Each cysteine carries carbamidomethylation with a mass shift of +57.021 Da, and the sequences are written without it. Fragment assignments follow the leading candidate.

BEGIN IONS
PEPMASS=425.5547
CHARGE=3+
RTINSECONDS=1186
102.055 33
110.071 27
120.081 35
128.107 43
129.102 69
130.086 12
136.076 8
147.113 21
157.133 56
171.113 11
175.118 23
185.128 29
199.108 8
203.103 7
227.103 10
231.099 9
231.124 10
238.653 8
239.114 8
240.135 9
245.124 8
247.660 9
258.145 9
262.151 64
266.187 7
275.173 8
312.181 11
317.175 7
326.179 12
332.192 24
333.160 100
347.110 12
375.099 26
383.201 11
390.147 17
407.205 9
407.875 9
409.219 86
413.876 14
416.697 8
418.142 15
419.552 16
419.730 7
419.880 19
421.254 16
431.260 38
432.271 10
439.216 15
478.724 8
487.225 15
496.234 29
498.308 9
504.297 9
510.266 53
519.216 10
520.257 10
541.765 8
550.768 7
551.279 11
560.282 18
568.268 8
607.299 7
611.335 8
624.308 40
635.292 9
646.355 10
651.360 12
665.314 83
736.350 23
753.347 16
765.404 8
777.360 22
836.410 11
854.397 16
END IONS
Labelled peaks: [(175.118, "y1+"), (262.151, "y2+"), (409.219, "y3+"), (510.266, "y4+"), (624.308, "y5+"), (753.347, "y6+"), (854.397, "y7+"), (496.234, "y8++"), (560.282, "y9++"), (421.254, "b3+"), (326.179, "b5++"), (383.201, "b6++"), (550.768, "b9++"), (245.124, "y2-NH3+"), (487.225, "y8-H2O++"), (551.279, "y9-H2O++"), (266.187, "b2-H2O+"), (504.297, "b4-H2O+"), (317.175, "b5-H2O++"), (541.765, "b9-H2O++"), (128.107, "a1+"), (419.552, "prec-H2O+++"), (419.880, "prec-NH3+++"), (203.103, "internal TE-CO"), (231.099, "internal TE"), (239.114, "internal HT"), (102.055, "E immonium"), (110.071, "H immonium"), (120.081, "F immonium")]
Leading candidate: (ac)-LKHTENTFSR (prob. 99%)
Mods: acetylation on the N-terminus
Formula: C55H87N17O18
Monoisotopic mass: 1273.6415 Da
Error: +0.6 ppm
Matched intensity: 44%
Source protein: Caldesmon (CALD1, Q05682)
Residues the ladder does not order: none

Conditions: The sample was prepared from Homo sapiens. The proteins were cleaved with trypsin. Note that fragmentation was by HCD.